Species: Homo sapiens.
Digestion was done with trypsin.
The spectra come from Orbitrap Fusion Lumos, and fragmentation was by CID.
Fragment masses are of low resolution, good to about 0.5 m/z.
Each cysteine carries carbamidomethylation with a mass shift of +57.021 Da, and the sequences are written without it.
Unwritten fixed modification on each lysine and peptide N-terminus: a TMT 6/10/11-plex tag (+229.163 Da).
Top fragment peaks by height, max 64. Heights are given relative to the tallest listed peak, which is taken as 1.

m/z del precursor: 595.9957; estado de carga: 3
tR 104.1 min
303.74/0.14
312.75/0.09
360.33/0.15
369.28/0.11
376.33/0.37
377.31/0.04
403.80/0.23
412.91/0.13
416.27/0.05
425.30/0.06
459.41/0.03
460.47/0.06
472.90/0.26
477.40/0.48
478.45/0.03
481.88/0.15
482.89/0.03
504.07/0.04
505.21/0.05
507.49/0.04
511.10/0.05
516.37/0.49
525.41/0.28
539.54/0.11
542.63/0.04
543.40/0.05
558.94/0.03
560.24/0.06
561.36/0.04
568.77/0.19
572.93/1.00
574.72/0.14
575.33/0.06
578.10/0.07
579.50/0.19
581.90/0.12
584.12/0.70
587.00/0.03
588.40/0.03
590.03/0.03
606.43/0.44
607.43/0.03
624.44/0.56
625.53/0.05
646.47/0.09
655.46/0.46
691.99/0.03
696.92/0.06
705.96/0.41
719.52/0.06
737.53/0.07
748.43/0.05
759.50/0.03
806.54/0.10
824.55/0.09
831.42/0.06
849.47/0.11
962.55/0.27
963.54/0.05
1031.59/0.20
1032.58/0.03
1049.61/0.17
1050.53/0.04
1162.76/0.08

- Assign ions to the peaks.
  376.33 [y1]; 477.40 [y2]; 624.44 [y3]; 312.75 [y3^2]; 737.53 [y4]; 369.28 [y4^2]; 824.55 [y5]; 412.91 [y5^2]; 584.12 [y8^2]; 748.43 [b4]; 849.47 [b5]; 425.30 [b5^2]; 962.55 [b6]; 481.88 [b6^2]; 1049.61 [b7]; 525.41 [b7^2]; 1162.76 [b8]; 581.90 [b8^2]; 655.46 [b9^2]; 705.96 [b10^2]; 459.41 [y2-H2O]; 606.43 [y3-H2O]; 719.52 [y4-H2O]; 806.54 [y5-H2O]; 403.80 [y5-H2O^2]; 831.42 [b5-H2O]; 416.27 [b5-H2O^2]; 472.90 [b6-H2O^2]; 1031.59 [b7-H2O]; 516.37 [b7-H2O^2]; 572.93 [b8-H2O^2]; 646.47 [b9-H2O^2]; 377.31 [y1 13C]; 478.45 [y2 13C]; 625.53 [y3 13C]; 963.54 [b6 13C]; 1032.58 [b7-H2O 13C]; 1050.53 [b7 13C]

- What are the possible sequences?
  YPEETLSLM[+15.9949]TK
Confidence in the match: 99%
Runners-up: none in contention

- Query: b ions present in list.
  b4, b5, b6, b7, b8, b9 and b10.